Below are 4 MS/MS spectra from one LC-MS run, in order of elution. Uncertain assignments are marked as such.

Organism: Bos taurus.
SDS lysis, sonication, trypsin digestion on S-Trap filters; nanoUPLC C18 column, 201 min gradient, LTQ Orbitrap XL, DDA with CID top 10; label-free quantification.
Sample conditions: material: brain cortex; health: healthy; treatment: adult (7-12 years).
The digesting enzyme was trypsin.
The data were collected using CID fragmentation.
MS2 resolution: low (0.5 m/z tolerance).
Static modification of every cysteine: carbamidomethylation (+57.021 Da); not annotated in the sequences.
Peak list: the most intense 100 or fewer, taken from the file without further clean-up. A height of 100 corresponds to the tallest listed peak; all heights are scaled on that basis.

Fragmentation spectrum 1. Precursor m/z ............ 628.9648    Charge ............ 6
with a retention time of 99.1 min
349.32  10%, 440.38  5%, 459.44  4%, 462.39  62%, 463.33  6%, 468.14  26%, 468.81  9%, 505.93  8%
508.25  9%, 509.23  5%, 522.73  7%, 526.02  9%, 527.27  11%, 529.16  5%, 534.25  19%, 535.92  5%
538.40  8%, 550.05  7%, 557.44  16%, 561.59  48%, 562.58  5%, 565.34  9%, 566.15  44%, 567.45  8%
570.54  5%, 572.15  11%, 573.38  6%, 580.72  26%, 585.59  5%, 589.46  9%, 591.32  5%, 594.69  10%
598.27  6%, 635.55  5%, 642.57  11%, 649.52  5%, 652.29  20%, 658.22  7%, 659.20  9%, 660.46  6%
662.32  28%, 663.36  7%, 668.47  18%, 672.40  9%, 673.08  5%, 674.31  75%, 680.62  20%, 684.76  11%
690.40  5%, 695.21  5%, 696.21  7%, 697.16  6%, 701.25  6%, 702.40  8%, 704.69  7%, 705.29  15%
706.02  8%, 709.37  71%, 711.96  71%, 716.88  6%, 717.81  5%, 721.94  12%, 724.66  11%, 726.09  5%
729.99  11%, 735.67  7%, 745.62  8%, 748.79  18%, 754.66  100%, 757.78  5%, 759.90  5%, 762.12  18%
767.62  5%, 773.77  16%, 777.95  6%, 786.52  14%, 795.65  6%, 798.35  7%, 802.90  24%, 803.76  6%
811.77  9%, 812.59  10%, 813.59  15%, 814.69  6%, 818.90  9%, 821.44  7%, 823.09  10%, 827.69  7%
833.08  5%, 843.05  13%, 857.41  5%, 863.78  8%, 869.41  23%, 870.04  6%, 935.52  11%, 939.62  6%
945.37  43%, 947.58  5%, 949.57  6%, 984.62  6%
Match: HGGYKPTDEHKTDLNPDNLQ(deam)GGDDLDPNYVLSSR [15%]; alternatively HGGYKPTDEHKTDLNPDNLQGGDDLDPNYVLSSR isolated at M+1 [15%]; alternatively HGGYKPTDEHKTDLN(deam)PDNLQGGDDLDPNYVLSSR [15%]; alternatively HGGYKPTDEHKTDLNPDN(deam)LQGGDDLDPNYVLSSR [15%]; alternatively something unlisted [40%]
Peaks accounted for (best match):
  349.32 y3
  462.39 y4
  463.33 y4 iso1
  561.59 y5 or b10++
  674.31 b18+++
  711.96 b19+++
  754.66 y14++ or b20+++
  935.52 y8

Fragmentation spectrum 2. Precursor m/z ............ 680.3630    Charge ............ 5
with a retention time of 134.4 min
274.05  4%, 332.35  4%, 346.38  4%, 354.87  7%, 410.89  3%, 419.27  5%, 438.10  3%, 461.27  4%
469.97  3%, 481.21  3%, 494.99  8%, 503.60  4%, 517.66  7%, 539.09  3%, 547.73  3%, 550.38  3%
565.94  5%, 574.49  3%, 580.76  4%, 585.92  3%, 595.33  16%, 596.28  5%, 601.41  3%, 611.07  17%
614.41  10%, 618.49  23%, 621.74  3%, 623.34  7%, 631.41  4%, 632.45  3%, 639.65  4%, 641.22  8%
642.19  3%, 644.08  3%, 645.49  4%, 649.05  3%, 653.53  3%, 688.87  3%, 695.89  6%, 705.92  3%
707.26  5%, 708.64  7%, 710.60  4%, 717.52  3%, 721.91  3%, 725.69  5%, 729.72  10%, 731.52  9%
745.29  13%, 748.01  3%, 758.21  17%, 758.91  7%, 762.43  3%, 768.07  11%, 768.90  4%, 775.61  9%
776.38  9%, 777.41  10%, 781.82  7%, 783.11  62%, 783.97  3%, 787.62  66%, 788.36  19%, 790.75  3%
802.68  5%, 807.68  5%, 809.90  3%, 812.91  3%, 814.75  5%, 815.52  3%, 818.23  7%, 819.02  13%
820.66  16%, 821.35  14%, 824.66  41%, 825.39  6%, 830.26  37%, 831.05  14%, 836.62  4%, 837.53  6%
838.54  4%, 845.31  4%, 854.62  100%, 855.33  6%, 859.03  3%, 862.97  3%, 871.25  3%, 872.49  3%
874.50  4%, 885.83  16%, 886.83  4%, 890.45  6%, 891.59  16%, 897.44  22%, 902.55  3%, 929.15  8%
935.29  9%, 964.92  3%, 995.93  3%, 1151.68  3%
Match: VRQPNLETINLEWDHPEHPNGILIGYTLK isolated at M+1 [80%]; alternatively VRQPNLETINLEWDHPEHPN(deam)GILIGYTLK [10%]
Peaks accounted for (best match):
  481.21 b4
  595.33 b5
  596.28 b5 iso1
  783.11 y20+++
  820.66 y21+++ or b21-H2O+++
  837.53 b7
  838.54 b7 iso1
  897.44 y23+++

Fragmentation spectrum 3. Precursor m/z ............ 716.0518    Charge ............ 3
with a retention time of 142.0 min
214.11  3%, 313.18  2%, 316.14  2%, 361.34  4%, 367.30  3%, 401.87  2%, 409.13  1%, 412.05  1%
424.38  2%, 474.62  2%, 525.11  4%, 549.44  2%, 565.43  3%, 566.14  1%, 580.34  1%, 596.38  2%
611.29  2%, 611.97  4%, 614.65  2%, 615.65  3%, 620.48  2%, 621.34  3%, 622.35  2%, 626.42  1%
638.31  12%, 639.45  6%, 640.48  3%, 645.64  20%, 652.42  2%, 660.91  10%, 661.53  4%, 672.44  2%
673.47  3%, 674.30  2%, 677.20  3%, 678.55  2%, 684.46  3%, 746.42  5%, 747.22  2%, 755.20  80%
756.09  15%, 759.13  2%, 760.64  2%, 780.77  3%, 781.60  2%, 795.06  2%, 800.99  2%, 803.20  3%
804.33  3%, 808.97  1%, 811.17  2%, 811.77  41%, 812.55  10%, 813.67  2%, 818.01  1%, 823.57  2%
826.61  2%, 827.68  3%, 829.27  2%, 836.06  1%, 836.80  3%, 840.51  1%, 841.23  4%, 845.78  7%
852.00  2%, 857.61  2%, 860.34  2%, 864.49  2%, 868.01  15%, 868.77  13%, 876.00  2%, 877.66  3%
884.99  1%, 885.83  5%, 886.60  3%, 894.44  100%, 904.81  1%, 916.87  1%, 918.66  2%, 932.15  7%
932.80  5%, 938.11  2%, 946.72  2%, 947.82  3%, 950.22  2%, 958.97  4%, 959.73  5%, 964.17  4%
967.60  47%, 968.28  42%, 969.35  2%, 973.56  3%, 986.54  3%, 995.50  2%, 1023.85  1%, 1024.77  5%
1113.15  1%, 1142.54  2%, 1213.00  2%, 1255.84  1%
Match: VLAQLLGMVCDVRPQVHPN [99%]
Modifications: only the fixed ones
Peaks accounted for:
  367.30 y3
  638.31 b6
  639.45 b6 iso1
  645.64 y17+++
  660.91 y11++
  755.20 y13++
  811.77 y14++
  868.01 y15++
  932.15 y16++
  967.60 y17++

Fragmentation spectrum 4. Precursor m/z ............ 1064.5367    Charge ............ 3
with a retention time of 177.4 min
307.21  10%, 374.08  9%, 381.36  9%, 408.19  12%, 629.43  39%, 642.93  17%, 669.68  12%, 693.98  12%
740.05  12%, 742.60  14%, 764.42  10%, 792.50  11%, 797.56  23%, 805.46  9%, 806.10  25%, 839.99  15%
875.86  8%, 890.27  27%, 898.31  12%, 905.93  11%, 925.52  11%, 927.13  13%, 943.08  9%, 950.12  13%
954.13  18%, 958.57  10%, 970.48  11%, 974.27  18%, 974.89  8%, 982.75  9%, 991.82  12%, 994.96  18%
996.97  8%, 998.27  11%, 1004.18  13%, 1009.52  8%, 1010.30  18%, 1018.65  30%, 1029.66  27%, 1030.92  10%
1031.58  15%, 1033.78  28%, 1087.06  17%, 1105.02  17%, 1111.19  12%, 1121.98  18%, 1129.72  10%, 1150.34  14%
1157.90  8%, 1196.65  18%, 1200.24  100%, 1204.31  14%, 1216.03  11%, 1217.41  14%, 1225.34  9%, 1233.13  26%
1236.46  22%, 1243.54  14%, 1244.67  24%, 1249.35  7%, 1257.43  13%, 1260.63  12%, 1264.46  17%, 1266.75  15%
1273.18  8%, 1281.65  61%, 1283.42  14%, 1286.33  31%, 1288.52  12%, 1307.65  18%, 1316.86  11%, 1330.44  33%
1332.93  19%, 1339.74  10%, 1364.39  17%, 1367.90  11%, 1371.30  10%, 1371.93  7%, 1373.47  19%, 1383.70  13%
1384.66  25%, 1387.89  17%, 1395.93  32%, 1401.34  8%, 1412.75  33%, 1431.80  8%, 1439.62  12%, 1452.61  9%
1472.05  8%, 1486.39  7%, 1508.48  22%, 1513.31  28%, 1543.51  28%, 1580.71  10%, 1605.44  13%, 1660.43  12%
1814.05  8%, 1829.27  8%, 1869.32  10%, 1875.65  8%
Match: EFLAAMEPEPEPAPAPDEWLDILGNGLLR isolated at M+1 [90%]
Modifications: none; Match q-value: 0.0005
Peaks accounted for:
  629.43 y6
  742.60 y7
  764.42 a7
  792.50 b7
  806.10 y14++
  890.27 y16++
  925.52 y17++
  974.27 y18++
  1018.65 b9
  1087.06 y20++
  1111.19 b20++
  1200.24 y22++
  1225.34 b22++
  1244.67 b11
  1281.65 b23++
  1330.44 y24++
  1395.93 b26++
  1401.34 y26++
  1412.75 b13
  1452.61 b27++